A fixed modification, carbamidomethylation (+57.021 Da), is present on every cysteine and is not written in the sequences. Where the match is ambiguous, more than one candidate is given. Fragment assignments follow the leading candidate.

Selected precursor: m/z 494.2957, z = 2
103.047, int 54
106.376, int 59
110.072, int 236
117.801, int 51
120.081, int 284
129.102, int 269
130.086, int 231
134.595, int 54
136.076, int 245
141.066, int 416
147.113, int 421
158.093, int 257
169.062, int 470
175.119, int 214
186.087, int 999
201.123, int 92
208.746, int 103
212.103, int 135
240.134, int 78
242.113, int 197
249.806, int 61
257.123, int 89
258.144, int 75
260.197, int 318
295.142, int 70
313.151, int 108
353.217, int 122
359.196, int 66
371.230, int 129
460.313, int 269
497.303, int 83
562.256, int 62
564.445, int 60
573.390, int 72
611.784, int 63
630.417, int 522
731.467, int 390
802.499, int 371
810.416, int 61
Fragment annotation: 129.102 y(1)-H2O, 130.086 y(1)-NH3, 147.113 y(1), 158.093 a(2), 169.062 b(2)-NH3, 186.087 b(2), 201.123 internal IS, 240.134 internal GIS-H2O, 257.123 b(3), 258.144 internal GIS, 260.197 y(2), 371.230 internal GISL, 460.313 y(4), 573.390 y(5), 630.417 y(6), 731.467 y(7), 802.499 y(8)
Likeliest peptide: ANATGISLIK
Match confidence: 99%
Not ruled out: none
Chemical formula: C43H78N12O14; Calculated monoisotopic mass: 986.5760 Da; Mass error: +0.8 ppm; Bond coverage: 7 of 9; Taxon: Homo sapiens; Neutral mass: 986.577 Da

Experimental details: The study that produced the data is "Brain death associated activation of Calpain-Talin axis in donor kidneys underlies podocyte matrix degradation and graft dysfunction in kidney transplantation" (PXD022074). The sample is from Homo sapiens. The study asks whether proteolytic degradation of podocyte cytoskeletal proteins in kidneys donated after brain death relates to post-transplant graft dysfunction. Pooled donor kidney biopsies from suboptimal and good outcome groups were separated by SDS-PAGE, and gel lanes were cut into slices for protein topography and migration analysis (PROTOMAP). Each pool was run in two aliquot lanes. Sample details: run type: fraction series; material: kidney cortex biopsy, pooled; fraction: gel slice 18. The proteins underwent trypsin digestion. The spectra were recorded on Q Exactive HF.